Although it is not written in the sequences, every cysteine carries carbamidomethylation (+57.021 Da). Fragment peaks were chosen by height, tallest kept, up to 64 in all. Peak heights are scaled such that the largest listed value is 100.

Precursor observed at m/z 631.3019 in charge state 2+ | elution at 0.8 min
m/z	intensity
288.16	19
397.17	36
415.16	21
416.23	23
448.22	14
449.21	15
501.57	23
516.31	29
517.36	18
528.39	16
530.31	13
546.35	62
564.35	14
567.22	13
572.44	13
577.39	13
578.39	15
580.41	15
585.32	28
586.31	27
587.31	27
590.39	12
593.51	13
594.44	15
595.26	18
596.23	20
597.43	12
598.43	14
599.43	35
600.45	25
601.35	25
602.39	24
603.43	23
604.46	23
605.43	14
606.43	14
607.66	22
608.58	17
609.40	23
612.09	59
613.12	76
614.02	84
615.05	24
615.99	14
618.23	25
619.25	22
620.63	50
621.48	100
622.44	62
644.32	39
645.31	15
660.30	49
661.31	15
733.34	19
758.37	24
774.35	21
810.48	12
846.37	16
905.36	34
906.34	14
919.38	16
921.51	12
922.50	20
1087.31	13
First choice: GLGEM[Oxidation]NPMQLR (90%) / GLGEMNPM[Oxidation]QLR (10%)
Elemental formula: C51H88N16O17S2 | Explained intensity: 17% | Bond coverage: 7 of 10 | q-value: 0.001 | Neutral mass: 1260.589 Da
Peak labels, assuming the first: 288.16: y2; 416.23: y3; 644.32: y5; 758.37: y6; 905.36: y7; 546.35: y9²⁺; 618.23: b6; 846.37: b8; 1087.31: b10; 645.31: y5+i; 906.34: y7+i

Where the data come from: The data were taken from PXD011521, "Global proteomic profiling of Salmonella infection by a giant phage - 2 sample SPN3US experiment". Digestion was done with trypsin. Acquired on LTQ Orbitrap Velos. Fragments were measured at unit resolution, so match them within 0.5 m/z.